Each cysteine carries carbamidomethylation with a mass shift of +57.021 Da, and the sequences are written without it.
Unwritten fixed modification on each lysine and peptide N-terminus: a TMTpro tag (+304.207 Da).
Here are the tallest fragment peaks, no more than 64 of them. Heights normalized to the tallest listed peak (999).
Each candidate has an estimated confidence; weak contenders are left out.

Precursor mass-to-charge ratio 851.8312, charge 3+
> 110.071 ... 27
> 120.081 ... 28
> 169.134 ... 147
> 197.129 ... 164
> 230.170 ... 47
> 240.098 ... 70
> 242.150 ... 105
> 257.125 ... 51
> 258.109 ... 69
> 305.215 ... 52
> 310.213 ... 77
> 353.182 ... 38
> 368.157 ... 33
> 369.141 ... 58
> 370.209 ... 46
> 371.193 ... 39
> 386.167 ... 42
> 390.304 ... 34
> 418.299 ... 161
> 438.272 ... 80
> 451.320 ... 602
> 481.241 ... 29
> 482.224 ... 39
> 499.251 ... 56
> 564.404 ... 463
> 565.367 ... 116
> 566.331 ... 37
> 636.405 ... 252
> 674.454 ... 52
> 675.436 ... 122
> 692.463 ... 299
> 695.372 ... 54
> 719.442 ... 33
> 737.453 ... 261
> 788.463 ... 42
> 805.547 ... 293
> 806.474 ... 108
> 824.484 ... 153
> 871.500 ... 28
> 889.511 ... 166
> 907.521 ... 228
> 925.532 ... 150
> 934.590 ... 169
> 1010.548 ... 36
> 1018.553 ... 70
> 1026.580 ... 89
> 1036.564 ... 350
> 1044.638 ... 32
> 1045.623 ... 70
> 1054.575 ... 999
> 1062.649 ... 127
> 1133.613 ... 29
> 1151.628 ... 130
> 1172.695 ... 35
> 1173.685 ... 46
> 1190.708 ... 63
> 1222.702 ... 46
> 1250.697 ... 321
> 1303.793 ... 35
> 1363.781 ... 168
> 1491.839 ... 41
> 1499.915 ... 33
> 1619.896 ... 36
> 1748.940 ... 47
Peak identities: y1 +K 451.320, y2 +L 564.404, y3 +Q 692.463, y4 +L 805.547, y5 +E 934.590, y6 +Q 1062.649, y7 +Q 1190.708, y8 +L 1303.793, y10 +PV 1499.915, b1 +I 418.299, b2 +F 565.367, b3 +A 636.405, b4 +T 737.453, b5 +S 824.484, b6 +T 925.532, b7 +E 1054.575, b8 +P 1151.628, b9 +V 1250.697, b10 +L 1363.781, b11 +Q 1491.839, b12 +Q 1619.896, b13 +E 1748.940, y3-H2O 674.454, y3-NH3 675.436, y6-H2O 1044.638, y6-NH3 1045.623, y7-H2O 1172.695, y7-NH3 1173.685, b4-H2O 719.442, b5-H2O 806.474, b6-H2O 907.521, b7-H2O 1036.564, b8-H2O 1133.613, a1 390.304, a7 1026.580, a9 1222.702, int PV-CO 169.134, int PV 197.129, int QE-H2O 240.098, int LQ 242.150, int QQ 257.125, int QE 258.109, int PVL 310.213, int QEL-H2O 353.182, int QQE-H2O 368.157, int LQQ 370.209, int QEL 371.193, int QQE 386.167, int PVLQ 438.272, int LQQE 499.251, int PVLQQ 566.331, int PVLQQE 695.372, imm(F) 120.081, intact tag 305.215
Ranking:
  IFATSTEPVLQQELQLK	high, 99%
Error: +0.3 ppm
Share of listed intensity explained: 93%
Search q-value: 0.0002
Neutral mass: 2552.472 Da
Residues the ladder does not order: none

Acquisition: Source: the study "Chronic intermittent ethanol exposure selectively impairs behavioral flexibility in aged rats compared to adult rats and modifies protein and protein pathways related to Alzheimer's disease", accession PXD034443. The sample was sourced from Rattus norvegicus. Recorded for this sample: material: hippocampus; time: young adult (8 weeks old at start); tmt mix: ethanol gavage and water gavage rats; fraction: 10. The proteins underwent trypsin digestion. Spectrometer: Q Exactive HF.